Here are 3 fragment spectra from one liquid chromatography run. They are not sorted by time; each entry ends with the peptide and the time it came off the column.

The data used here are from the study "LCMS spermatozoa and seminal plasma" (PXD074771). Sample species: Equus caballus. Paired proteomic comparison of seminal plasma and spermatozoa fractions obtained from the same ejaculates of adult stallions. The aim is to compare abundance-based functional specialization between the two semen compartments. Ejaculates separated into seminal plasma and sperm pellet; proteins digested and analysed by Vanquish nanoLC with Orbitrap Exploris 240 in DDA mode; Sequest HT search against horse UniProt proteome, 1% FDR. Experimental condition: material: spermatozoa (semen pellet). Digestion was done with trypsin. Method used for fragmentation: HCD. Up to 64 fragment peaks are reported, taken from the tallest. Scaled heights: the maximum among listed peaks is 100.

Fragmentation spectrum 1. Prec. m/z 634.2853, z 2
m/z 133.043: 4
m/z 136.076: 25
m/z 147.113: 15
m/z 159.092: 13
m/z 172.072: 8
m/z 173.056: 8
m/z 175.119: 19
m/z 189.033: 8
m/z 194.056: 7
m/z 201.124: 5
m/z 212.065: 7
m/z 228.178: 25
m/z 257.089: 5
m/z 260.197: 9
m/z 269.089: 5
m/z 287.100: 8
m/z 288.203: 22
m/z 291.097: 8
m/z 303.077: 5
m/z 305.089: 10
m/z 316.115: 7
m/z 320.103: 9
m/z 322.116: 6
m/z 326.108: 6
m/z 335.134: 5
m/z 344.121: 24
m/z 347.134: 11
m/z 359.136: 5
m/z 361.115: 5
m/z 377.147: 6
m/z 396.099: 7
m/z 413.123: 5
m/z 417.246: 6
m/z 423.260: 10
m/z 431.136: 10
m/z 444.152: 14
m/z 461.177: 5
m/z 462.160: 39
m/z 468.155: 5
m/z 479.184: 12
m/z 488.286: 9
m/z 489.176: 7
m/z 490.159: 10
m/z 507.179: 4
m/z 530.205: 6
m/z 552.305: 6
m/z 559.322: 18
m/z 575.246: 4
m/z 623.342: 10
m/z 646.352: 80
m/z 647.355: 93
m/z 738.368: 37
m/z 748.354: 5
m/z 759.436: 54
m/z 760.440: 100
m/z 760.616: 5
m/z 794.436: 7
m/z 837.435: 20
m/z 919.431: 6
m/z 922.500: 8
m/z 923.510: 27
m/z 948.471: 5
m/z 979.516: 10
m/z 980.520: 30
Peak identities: y1 +K = 147.113, y2 +L = 260.197, y3 +Y = 423.260, y4 +E = 552.305, y5 +A = 623.342, y6 +D = 738.368, y7 +V = 837.435, b1 +(fo)-C(cam) = 189.033, b2 +N = 303.077, b3 +Q = 431.136, b4 +V = 530.205, y8-NH3 = 948.471, b3-H2O = 413.123, imm(C(cam)) = 133.043, imm(Y) = 136.076
Top candidate: (fo)-C(cam)NQVDAEYLK (confidence 0.90)
Recorded at 32.6 min

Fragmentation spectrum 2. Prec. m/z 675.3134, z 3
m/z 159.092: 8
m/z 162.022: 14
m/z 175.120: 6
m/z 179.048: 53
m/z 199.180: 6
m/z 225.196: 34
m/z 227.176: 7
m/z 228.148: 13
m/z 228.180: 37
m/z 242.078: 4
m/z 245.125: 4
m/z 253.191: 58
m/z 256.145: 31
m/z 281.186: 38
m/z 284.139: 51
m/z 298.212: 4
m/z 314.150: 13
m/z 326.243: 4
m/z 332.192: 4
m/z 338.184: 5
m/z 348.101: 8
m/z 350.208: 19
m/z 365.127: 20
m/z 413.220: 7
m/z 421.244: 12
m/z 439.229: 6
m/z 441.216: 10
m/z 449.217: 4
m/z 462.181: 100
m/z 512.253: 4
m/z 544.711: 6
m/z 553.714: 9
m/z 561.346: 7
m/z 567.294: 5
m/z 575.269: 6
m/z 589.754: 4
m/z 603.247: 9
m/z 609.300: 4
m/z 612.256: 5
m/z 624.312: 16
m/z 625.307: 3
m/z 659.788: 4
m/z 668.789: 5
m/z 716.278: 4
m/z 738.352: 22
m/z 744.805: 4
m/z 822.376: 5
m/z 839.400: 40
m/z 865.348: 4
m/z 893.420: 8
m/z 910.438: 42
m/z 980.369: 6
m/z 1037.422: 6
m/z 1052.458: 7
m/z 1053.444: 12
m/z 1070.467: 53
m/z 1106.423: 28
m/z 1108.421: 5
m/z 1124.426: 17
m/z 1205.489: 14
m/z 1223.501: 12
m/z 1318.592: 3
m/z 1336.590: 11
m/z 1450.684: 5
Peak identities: y1 +C(cam) = 179.048, y2 +W = 365.127, y3 +P = 462.181, y4 +I = 575.269, b7 = 865.348, b8 +D = 980.369, b10 +GS = 1124.426, b11 +V = 1223.501, b11++ = 612.256, b12 +L = 1336.590, b12++ = 668.789, b10-H2O = 1106.423, b10-H2O++ = 553.714, b11-H2O = 1205.489, b11-H2O++ = 603.247, b12-H2O = 1318.592, b12-H2O++ = 659.788, int VLL = 326.243, imm(W) = 159.092
Top candidate: TYHTC(cam)TTDGSVLLIPWC(cam) (confidence 0.99)
Recorded at 43.9 min

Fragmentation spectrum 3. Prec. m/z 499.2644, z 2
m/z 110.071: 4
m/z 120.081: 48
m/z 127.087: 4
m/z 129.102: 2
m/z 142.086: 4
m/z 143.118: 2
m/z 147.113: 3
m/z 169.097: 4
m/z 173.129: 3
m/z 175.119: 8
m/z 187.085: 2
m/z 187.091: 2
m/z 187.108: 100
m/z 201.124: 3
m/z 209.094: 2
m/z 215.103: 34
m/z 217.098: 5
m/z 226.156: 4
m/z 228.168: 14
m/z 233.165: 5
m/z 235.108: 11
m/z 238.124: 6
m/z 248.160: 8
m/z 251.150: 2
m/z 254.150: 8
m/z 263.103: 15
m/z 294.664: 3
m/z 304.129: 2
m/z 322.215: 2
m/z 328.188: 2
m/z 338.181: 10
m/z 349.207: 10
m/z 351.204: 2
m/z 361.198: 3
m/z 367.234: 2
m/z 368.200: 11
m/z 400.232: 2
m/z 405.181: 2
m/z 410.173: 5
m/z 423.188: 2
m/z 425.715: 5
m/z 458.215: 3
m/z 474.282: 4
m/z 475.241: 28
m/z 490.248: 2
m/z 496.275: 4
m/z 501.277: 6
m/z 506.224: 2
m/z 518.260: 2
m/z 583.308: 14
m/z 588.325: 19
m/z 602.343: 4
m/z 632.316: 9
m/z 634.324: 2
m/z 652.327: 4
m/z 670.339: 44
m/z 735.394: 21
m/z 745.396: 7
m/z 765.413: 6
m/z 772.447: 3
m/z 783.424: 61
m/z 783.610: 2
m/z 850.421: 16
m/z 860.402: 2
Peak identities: y1 +K = 147.113, y2 +T = 248.160, y3 +T = 349.207, y4 +F = 496.275, y5 +S = 583.308, y6 +S = 670.339, y7 +L = 783.424, b2 +DV = 215.103, b3 +L = 328.188, y1-H2O = 129.102, y6-H2O = 652.327, y7-H2O = 765.413, a2 = 187.108, int LS-CO = 173.129, int LS = 201.124, int SF-H2O = 217.098, int SF = 235.108, int SSFT = 423.188, imm(F) = 120.081
Top candidate: DVLSSFTTK (confidence 0.99)
Recorded at 34.2 min